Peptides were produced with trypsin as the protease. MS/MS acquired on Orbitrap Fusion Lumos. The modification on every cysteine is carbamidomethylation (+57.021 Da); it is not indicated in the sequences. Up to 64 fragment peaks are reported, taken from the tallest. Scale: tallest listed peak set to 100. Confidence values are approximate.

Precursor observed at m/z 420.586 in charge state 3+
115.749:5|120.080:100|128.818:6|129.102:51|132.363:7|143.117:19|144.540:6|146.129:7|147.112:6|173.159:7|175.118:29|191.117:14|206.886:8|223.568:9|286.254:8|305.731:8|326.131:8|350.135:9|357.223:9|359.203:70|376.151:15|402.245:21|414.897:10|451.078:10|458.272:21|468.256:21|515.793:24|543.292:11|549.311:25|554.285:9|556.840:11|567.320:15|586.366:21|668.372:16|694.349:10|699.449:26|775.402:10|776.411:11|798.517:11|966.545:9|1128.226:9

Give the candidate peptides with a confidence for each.
FADKVIKVPSR
Reliability: confident, 99%
Other contenders: none

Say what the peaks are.
- y1, 175.118
- y3, 359.203
- y4, 458.272
- y5, 586.366
- y6, 699.449
- y7, 798.517
- y10(2+), 556.840
- b5-H2O, 543.292
- a2, 191.117
- F immonium, 120.080

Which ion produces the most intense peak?
The identity of the m/z 120.080 peak is F immonium: the immonium ion of phenylalanine.

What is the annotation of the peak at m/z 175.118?
mz=175.118; ion=y1; description=the last residue (R), charge 1+

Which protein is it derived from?
Sulfite reductase (Ferredoxin) (Fjoh_1504, A5FJT6), residues 491 to 501.

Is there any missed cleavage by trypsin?
2, C-terminal to K4 and K7.